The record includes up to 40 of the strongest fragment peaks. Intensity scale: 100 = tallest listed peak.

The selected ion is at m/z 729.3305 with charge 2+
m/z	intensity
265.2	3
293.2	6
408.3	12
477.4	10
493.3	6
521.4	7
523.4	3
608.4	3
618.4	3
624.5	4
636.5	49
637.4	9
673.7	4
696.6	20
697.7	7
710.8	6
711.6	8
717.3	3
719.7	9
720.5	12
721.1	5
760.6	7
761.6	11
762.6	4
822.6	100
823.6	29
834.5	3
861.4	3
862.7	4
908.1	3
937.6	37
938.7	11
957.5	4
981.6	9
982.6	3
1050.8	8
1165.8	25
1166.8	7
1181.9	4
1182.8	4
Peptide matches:
- YEDLDPTFSNTR (99%)
Modified residues: none | Matched intensity: 77% | Cleavages seen: 7 of 11 | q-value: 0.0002
Marked peaks:
265.2	3	a2
293.2	6	b2
408.3	12	b3
477.4	10	y4
493.3	6	a4
521.4	7	b4
523.4	3	?
608.4	3	a5
618.4	3	b5-H2O
624.5	4	y5
636.5	49	b5
637.4	9	b5 13C
673.7	4	?
696.6	20	?
697.7	7	?
710.8	6	?
711.6	8	?
717.3	3	?
719.7	9	?
720.5	12	prec-H2O^2
721.1	5	?
760.6	7	?
761.6	11	?
762.6	4	?
822.6	100	y7
823.6	29	y7 13C
834.5	3	b7
861.4	3	?
862.7	4	?
908.1	3	?
937.6	37	y8
938.7	11	y8 13C
957.5	4	?
981.6	9	b8
982.6	3	b8 13C
1050.8	8	y9
1165.8	25	y10
1166.8	7	y10 13C
1181.9	4	?
1182.8	4	b10

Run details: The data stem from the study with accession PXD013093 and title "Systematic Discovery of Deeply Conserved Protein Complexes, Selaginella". This one is from Selaginella moellendorffii. The sample: run type: fraction series; material: green tissue; extract: native protein extract, size exclusion chromatography; fraction: SEC fraction 23. The digest was prepared with trypsin. Measured on Orbitrap Fusion Lumos. MS2 resolution: low (0.5 m/z tolerance).